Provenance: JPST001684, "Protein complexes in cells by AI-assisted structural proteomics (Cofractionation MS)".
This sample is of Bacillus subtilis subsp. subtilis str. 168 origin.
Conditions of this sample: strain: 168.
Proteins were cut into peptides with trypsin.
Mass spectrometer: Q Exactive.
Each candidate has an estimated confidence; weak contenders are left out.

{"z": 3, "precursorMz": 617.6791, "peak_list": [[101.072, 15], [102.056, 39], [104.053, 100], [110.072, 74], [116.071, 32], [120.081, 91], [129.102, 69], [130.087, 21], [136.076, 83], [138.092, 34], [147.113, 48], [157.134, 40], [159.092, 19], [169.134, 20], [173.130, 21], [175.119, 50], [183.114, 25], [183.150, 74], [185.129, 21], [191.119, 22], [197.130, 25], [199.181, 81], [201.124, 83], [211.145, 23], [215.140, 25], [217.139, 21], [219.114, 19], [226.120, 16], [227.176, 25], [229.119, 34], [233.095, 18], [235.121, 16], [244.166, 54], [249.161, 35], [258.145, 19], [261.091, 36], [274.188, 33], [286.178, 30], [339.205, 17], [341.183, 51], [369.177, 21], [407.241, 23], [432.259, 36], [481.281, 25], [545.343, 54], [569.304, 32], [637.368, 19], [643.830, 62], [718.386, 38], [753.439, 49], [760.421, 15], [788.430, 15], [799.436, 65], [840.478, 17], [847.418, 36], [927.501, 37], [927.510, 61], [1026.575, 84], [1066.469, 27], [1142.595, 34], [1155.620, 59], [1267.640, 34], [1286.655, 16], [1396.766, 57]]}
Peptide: QSGIIPISE(+14.02)LSSLHVEK
Estimated probability: 35%
Could also be: other (65%)
Neutral mass: 1850.015 Da
What each peak is: 147.113 = y1 +K; 799.436 = y7; 1142.595 = y10 +SE(+14.02)L; 788.430 = b15 2+; 129.102 = y1-H2O; 130.087 = y1-NH3; 258.145 = y2-H2O; 369.177 = b4-NH3; 481.281 = b5-H2O; 101.072 = a1; 102.056 = immonium E; 110.072 = immonium H